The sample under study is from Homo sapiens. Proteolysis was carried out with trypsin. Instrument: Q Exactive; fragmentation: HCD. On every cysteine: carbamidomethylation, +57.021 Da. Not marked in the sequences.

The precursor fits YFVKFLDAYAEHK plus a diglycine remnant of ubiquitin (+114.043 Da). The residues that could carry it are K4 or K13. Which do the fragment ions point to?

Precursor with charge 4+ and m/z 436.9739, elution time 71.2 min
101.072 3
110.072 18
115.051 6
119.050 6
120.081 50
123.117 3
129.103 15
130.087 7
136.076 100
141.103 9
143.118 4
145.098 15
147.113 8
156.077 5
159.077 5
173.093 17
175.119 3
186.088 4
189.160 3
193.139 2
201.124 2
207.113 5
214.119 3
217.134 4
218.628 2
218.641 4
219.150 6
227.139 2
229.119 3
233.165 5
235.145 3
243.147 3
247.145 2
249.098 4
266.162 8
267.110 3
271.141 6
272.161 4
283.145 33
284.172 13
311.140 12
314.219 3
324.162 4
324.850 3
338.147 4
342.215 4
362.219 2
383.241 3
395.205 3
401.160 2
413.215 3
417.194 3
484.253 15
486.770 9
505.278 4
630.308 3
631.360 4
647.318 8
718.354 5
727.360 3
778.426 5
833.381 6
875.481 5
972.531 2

The site is K4, and the peptide is written YFVK[GG]FLDAYAEHK. Localization to K4 is in line with y1 at 147.113, y2 at 284.172 and y5 at 647.318; localization to K13 is not.

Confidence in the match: almost certain
Fragment annotation: immonium Y at 136.076, immonium F at 120.081, a2 at 283.145, immonium H at 110.072, y4 at 484.253, y1-18 at 129.103, y2 at 284.172, b2 at 311.140, y5 at 647.318, y1 at 147.113, y2-18 at 266.162, y1-17 at 130.087, y7 at 833.381, FV-28 internal at 219.150, y6 at 718.354, y3^2+ at 207.113, y5^2+ at 324.162, AEH internal at 338.147, VK[GG] internal at 342.215, EH-18 internal at 249.098, VK[GG]-28 internal at 314.219, y3-18 at 395.205, EH internal at 267.110, y3 at 413.215, LD internal at 229.119, y7^2+ at 417.194, LD-28 internal at 201.124, FV internal at 247.145